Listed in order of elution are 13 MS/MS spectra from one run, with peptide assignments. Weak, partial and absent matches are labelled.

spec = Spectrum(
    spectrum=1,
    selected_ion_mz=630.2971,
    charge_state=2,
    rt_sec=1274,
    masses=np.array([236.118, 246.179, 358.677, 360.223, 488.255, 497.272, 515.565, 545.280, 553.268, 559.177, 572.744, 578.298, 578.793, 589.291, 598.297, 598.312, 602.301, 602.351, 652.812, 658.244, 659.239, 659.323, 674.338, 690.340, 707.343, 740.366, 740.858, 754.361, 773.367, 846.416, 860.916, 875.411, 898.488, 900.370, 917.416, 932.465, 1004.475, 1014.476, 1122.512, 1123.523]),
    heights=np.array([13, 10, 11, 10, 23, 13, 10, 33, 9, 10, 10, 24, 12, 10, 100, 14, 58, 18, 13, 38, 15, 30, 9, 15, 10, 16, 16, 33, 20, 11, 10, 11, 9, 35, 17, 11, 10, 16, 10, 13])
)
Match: HC[Carbamidomethyl]NM[Oxidation]VLENVK (very high)
Protein: Small nuclear ribonucleoprotein Sm D2 (SNRPD2, P62316)
Ion assignments: 246.179 y2, 360.223 y3, 559.177 b4, 598.297 precursor-64^2, 602.351 y5, 658.244 b5, 900.370 b7, 1122.512 y9, 1123.523 y9 M+1

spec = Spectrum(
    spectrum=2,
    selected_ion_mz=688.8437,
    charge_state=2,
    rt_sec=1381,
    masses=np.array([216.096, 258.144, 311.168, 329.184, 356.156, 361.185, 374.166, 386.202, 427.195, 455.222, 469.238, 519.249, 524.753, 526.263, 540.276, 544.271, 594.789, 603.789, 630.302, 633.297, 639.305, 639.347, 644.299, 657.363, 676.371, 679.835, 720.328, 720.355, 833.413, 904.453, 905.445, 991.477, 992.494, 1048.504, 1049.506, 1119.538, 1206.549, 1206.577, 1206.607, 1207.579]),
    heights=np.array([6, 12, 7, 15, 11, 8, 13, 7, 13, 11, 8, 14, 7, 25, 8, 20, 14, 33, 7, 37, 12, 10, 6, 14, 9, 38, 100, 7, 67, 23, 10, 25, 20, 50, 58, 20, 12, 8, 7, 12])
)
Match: VASAGSAISNASGER (very high)
Protein: E3 ubiquitin-protein ligase MIB1 (MIB1, Q86YT6)
Ion assignments: 216.096 int SAG, 258.144 b3, 311.168 b4-18, 329.184 b4, 361.185 y3, 386.202 b5, 455.222 b6-18, 519.249 y5, 524.753 y11^2, 526.263 b7-18, 544.271 b7, 594.789 y13-18^2, 603.789 y13^2, 630.302 y14-18^2, 633.297 y6, 639.305 y14^2, 639.347 b8-18, 657.363 b8, 679.835 precursor-18^2, 720.328 y7, 833.413 y8, 904.453 y9, 991.477 y10, 1048.504 y11, 1049.506 y11 M+1, 1119.538 y12, 1206.577 y13, 1207.579 y13 M+1

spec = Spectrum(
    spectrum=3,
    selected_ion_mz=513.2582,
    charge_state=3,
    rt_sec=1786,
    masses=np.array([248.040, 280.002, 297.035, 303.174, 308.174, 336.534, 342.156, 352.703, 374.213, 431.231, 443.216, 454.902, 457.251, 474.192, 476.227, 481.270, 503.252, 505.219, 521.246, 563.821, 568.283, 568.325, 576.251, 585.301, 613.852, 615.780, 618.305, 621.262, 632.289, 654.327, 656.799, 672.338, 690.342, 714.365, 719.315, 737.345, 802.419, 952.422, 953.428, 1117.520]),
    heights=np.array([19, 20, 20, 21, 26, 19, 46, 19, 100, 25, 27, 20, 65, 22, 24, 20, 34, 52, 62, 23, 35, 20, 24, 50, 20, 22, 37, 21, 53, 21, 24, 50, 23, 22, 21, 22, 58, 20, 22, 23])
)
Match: IIGHFYASQM[Oxidation]AQR (very high)
Protein: Insulin-like growth factor 2 mRNA-binding protein 1 (IGF2BP1, Q9NZI8)
Ion assignments: 303.174 y2, 342.156 int GHF, 374.213 y3, 457.251 y4-64, 505.219 int GHFY, 521.246 y4, 568.325 b5, 618.305 b11^2, 632.289 y5-17, 672.338 y6-64, 719.315 y6-17, 802.419 b7, 952.422 y8-18, 953.428 y8-17, 1117.520 y9

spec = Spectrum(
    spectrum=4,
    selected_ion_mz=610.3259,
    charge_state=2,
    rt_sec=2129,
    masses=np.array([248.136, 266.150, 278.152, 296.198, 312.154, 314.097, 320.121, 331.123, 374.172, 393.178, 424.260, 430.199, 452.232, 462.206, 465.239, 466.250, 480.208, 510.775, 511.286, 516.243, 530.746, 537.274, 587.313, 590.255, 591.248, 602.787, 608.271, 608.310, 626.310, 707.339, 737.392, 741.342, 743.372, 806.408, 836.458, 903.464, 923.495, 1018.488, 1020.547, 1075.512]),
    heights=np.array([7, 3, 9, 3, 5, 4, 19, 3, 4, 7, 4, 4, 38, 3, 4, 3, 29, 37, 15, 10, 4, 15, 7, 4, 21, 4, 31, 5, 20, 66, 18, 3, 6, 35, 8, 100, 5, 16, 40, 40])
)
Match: AQPSVSLGAAYR (high)
Protein: RNA-binding protein 14 (RBM14, Q96PK6)
Ion assignments: 465.239 b5-18, 510.775 y10^2, 537.274 y5, 737.392 y7, 836.458 y8, 923.495 y9, 1020.547 y10

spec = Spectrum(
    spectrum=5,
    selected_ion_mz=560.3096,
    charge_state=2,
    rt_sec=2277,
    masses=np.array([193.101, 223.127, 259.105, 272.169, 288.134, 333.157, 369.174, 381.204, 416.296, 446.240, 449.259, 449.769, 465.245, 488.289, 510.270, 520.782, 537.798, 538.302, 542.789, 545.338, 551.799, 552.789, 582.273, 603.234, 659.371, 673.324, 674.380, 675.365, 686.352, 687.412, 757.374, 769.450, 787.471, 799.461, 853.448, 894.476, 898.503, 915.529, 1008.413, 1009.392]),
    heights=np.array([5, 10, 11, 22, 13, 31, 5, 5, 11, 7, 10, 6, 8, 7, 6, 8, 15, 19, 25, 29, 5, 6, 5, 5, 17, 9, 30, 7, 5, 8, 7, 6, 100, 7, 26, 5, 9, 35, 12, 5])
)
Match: GFQIAAEKQK (high)
Protein: Iron-responsive element-binding protein 2 (IREB2, P48200)
Ion assignments: 333.157 b3, 446.240 b4, 449.259 y8-18^2, 551.799 precursor-17^2, 674.380 y6, 787.471 y7, 898.503 y8-17, 915.529 y8

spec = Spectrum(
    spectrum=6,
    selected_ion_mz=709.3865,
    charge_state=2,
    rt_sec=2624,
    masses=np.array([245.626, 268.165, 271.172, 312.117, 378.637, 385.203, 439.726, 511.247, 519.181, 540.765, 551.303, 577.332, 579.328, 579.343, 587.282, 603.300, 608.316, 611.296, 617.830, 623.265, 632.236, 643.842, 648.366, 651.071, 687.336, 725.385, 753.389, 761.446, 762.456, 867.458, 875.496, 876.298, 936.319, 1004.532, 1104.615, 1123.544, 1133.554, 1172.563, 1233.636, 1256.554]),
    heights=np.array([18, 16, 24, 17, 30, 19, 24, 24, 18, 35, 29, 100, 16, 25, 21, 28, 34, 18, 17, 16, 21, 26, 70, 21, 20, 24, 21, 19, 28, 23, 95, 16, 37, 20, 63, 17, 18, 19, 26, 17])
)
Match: LAETQNIAPSFVK (very high)
Protein: ATP-dependent zinc metalloprotease YME1L1 (YME1L1, Q96TA2)
Ion assignments: 577.332 y5, 608.316 y11-18^2, 643.842 y12-18^2, 648.366 y6, 761.446 y7, 875.496 y8, 1104.615 y10, 1233.636 y11

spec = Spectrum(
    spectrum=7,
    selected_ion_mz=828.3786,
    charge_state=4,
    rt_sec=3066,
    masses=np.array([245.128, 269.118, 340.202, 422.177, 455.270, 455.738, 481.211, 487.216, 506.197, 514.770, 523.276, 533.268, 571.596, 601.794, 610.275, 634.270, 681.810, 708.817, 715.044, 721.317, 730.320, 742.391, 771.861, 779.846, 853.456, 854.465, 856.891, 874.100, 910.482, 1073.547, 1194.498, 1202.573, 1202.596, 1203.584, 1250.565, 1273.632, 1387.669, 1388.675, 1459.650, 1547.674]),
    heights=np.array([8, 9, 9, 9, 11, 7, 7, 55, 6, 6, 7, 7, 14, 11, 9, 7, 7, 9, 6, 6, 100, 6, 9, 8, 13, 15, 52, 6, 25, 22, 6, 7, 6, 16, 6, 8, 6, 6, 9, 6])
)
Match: FPPLGGGGGIGYEANPGVPPATMSGSMM[Oxidation]GSDMVR (very low); else FPPLGGGGGIGYEANPGVPPATMSGSM[Oxidation]MGSDMVR (very low); else FPPLGGGGGIGYEANPGVPPATM[Oxidation]SGSMMGSDMVR (very low); else FPPLGGGGGIGYEANPGVPPATMSGSMMGSDM[Oxidation]VR (very low)
Positional isomers that this scan does not fully resolve.
Ion assignments (first sequence): 245.128 b2, 455.270 b4, 506.197 y9-18^2, 853.456 b10, 910.482 b11, 1073.547 b12, 1202.573 b13, 1273.632 b14, 1387.669 b15, 1388.675 b15 M+1

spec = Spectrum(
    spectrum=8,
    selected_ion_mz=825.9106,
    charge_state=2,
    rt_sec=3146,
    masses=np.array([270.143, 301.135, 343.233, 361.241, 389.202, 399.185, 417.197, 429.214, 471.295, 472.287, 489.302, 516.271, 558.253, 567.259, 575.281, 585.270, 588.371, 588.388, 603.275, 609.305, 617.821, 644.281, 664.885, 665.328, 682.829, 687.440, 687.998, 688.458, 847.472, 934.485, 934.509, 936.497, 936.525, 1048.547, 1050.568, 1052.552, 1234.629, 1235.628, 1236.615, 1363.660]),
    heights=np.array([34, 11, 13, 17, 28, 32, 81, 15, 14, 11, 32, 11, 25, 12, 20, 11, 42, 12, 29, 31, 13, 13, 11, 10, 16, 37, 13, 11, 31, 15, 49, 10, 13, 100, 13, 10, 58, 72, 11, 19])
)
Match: SSLEWNSC[Carbamidomethyl]VVQTLK (very high)
Ion assignments: 270.143 b3-18, 343.233 y3-18, 361.241 y3, 389.202 a4, 399.185 b4-18, 417.197 b4, 429.214 int LEW, 471.295 y4-18, 489.302 y4, 516.271 y9-17^2, 575.281 a5, 585.270 b5-18, 588.371 y5, 603.275 b5, 609.305 y10-17^2, 617.821 y10^2, 687.440 y6, 847.472 y7, 934.509 y8, 1048.547 y9, 1234.629 y10, 1235.628 y10 M+1, 1363.660 y11

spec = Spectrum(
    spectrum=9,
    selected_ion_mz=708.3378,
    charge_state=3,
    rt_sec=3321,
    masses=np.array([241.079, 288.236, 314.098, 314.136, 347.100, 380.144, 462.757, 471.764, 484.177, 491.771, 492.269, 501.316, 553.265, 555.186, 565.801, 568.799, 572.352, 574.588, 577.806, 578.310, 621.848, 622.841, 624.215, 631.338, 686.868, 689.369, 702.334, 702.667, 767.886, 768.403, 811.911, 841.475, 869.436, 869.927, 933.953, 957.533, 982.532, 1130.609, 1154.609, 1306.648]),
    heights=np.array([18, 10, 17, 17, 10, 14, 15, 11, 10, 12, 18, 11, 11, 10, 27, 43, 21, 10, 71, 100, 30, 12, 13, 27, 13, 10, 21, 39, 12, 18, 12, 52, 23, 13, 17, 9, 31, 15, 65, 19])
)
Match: QEEDSYEIFIC[Carbamidomethyl]HANVIR (high)
Protein: Serine/threonine-protein phosphatase PGAM5, mitochondrial (PGAM5, Q96HS1)
Ion assignments: 241.079 b2-17, 380.144 int SYE, 484.177 b4-18, 491.771 y8^2, 501.316 y4, 553.265 int YEIF, 572.352 y5, 621.848 y10^2, 702.334 precursor-18^3, 702.667 precursor-17^3, 767.886 y12^2, 869.436 y7, 982.532 y8

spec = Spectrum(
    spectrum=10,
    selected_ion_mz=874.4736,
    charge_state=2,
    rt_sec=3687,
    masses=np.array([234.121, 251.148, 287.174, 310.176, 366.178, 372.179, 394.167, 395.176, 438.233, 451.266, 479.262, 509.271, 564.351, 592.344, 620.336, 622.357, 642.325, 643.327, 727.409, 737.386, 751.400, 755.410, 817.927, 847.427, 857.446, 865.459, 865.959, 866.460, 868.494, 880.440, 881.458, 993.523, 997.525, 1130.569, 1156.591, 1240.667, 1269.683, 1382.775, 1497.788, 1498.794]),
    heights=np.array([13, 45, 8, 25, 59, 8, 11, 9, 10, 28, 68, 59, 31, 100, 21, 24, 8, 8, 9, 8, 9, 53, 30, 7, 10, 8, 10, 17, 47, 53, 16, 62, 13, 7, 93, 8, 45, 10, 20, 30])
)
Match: LHDLLYIEEIAQYK (very high)
Protein: Probable helicase with zinc finger domain (HELZ, P42694)
Ion assignments: 251.148 b2, 310.176 y2, 366.178 b3, 372.179 int IEE, 438.233 y3, 451.266 a4, 479.262 b4, 509.271 y4, 564.351 a5, 592.344 b5, 620.336 b10^2, 622.357 y5, 751.400 y6, 755.410 b6, 817.927 y13^2, 865.459 precursor-18^2, 865.959 precursor-17^2, 866.460 precursor-17^2 M+1, 868.494 b7, 880.440 y7, 993.523 y8, 997.525 b8, 1156.591 y9, 1269.683 y10, 1382.775 y11, 1497.788 y12, 1498.794 y12 M+1

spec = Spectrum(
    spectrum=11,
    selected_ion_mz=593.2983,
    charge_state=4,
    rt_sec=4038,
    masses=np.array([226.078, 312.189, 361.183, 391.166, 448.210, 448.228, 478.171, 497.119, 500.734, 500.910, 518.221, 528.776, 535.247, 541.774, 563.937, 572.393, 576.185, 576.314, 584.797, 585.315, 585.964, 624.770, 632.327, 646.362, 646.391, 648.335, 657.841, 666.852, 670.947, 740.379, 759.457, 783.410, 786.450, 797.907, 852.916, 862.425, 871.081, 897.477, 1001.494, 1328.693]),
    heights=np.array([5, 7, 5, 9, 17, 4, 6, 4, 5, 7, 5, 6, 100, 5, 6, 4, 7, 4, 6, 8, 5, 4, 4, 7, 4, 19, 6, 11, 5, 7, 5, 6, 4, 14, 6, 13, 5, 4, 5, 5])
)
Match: EHPSLELLHLYFNELSSEGR (high)
Protein: NLR family member X1 (NLRX1, Q86UT6)
Ion assignments: 361.183 y3, 448.210 y4, 518.221 y5-17, 528.776 b9^2, 535.247 y5, 576.314 b10-18^2, 585.315 b10^2, 648.335 y6, 657.841 b11-18^2, 666.852 b11^2, 740.379 b12^2, 852.916 b14-18^2

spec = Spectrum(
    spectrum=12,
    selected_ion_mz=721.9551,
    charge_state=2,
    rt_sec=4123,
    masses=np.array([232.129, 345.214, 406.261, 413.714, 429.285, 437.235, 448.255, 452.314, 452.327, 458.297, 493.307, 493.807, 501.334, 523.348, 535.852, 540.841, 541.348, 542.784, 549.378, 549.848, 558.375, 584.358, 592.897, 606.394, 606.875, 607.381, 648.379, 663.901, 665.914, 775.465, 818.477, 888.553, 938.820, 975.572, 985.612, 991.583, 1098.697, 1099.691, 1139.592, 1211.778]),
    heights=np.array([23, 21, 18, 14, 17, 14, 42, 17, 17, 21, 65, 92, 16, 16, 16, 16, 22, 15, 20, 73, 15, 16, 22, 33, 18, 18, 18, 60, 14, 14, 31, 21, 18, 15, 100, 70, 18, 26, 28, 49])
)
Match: IPLKPPPLELLNV (high)
Protein: Nucleoporin NUP42 (NUP42, O15504)
Ion assignments: 232.129 y2, 345.214 y3, 452.327 b4, 458.297 y4, 493.307 b9^2, 540.841 b10-18^2, 549.378 b5, 549.848 b10^2, 606.394 b11^2, 985.612 b9, 991.583 y9, 1098.697 b10, 1211.778 b11

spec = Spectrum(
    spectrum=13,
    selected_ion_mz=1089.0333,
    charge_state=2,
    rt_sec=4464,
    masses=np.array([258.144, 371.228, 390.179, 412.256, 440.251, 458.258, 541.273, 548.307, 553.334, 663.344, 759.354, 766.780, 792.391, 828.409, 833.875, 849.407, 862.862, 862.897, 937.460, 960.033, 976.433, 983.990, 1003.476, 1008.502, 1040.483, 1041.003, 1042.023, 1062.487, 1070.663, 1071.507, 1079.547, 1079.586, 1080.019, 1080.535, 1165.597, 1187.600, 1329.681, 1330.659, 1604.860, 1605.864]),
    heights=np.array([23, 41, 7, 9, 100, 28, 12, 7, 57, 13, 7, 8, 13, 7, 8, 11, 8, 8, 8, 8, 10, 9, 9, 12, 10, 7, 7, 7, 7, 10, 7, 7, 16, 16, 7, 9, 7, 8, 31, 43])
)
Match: VPC[Carbamidomethyl]LASMIEDVLGEGSVSASR (high)
Protein: Eukaryotic translation initiation factor 4E transporter (EIF4ENIF1, Q9NRA8)
Ion assignments: 663.344 y7, 759.354 b7, 792.391 y8, 849.407 y9, 1080.019 precursor-18^2

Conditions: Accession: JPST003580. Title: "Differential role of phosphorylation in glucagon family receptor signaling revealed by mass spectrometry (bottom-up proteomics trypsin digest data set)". The sample was taken from Homo sapiens. Protein digestion was performed with trypsin.